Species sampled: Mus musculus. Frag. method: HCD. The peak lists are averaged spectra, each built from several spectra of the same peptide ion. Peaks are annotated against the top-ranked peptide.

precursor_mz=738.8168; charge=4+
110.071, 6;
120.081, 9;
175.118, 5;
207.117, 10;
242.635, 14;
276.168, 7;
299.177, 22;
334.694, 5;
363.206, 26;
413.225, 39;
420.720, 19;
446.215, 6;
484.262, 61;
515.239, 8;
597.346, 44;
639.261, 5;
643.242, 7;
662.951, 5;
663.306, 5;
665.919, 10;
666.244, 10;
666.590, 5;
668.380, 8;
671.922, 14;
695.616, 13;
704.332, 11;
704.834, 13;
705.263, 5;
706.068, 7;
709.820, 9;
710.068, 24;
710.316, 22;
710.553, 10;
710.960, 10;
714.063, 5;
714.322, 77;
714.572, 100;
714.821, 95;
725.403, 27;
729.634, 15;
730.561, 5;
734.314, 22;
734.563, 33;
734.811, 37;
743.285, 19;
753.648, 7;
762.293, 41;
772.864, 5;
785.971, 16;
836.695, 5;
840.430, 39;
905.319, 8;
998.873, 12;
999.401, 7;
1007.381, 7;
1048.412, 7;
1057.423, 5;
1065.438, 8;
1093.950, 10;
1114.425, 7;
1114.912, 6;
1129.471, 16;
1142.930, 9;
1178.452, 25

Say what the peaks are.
[(110.07, "immonium H"), (120.08, "immonium F"), (175.12, "y1"), (207.12, "y3++"), (242.64, "y4++"), (276.17, "y2"), (299.18, "y5++"), (334.69, "y6++"), (363.21, "y7++"), (413.23, "y3"), (420.72, "y8++"), (446.22, "b2"), (484.26, "y4"), (515.24, "b3-H3PO4"), (597.35, "y5"), (668.38, "y6"), (671.92, "b14+++"), (704.33, "y13++"), (704.83, "y13++ iso1"), (714.32, "precursor-H3PO4++++"), (714.57, "precursor-H3PO4++++ iso1"), (714.82, "precursor-H3PO4++++ iso2"), (725.40, "y7"), (734.31, "precursor-H2O++++"), (734.56, "precursor-NH3++++"), (734.81, "precursor-NH3++++ iso1"), (743.29, "b16+++"), (762.29, "b17+++"), (772.86, "y14++"), (785.97, "b18+++"), (840.43, "y8"), (905.32, "b5"), (998.87, "b14-NH3++"), (1007.38, "b14++"), (1065.44, "b16-H3PO4++"), (1093.95, "b17-H3PO4++"), (1114.43, "b16++"), (1114.91, "b16++ iso1"), (1129.47, "b18-H3PO4++"), (1142.93, "b17++"), (1178.45, "b18++")]

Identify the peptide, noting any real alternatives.
- [iTRAQ4plex]-WDS[Phospho]YENFNQHHEDSVDGALAHTR | 90%
- [iTRAQ4plex]-WDSY[Phospho]ENFNQHHEDSVDGALAHTR | 10%
The fragments leave the site open.

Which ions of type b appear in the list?
b2, b5, b14, b16, b17 and b18.